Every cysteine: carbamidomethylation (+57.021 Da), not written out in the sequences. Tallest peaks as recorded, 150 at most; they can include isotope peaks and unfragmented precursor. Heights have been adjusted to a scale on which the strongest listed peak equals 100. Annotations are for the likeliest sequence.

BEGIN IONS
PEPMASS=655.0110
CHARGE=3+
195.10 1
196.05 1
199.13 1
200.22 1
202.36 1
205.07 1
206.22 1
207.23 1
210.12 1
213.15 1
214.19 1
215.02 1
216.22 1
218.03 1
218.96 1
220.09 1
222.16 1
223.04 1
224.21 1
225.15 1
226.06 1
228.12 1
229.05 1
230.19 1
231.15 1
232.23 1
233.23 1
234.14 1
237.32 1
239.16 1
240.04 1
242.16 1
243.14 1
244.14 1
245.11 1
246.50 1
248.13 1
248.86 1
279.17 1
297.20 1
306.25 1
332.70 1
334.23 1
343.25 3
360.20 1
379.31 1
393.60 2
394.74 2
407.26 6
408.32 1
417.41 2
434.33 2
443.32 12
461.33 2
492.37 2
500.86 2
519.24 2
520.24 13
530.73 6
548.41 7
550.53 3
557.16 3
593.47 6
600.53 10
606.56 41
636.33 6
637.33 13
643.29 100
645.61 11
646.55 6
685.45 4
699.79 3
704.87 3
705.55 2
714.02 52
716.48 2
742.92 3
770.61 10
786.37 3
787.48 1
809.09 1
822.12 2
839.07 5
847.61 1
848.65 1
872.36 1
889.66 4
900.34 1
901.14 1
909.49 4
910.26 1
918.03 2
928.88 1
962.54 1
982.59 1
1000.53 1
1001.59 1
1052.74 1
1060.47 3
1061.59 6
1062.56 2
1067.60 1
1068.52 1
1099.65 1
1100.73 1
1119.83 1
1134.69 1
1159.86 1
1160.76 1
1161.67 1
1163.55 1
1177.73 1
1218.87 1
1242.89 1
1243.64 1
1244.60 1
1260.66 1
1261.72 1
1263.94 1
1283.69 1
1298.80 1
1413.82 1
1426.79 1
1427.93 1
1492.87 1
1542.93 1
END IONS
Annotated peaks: 548.41 y5, 685.45 y6, 786.37 y7, 500.86 y9++, 550.53 y10++, 714.02 y13++, 770.61 y14++, 839.07 y15++, 889.66 y16++, 593.47 y16+++, 606.56 b17+++, 704.87 y13-H2O++, 407.26 b4-NH3, 519.24 b5-H2O, 520.24 b5-NH3, 716.48 b7-NH3, 1060.47 b10-H2O, 1061.59 b10-NH3, 530.73 b10-H2O++, 742.92 b14-H2O++, 600.53 b17-H2O+++, 443.32 y4-H2O or y8++, 408.32 b4-NH3 iso1, 787.48 y7 iso1, 1062.56 b10-NH3 iso1
Shortlist: {"QGTHLPVMVDVTHSTGRK": "99%"}
Modifications: none
Molecular formula: C83H139N27O26S
Share of listed intensity explained: 51%
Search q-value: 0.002
Source protein: DAHP synthetase-chorismate mutase (NWMN_1630, A0A0H3K927)
Position in protein: 284-301
Species: Staphylococcus aureus
Observed mass: 1962.011 Da

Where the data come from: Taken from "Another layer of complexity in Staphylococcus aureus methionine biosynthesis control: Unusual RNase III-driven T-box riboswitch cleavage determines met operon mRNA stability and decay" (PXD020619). Sample: Staphylococcus aureus subsp. aureus str. Newman. The sample: strain: Newman; material: cells; medium: chemically defined medium without methionine; treatment: methionine addition after methionine deprivation; dose: 10 mM methionine. Proteolytic enzyme: trypsin. Fragment m/z values are accurate only to about 0.5.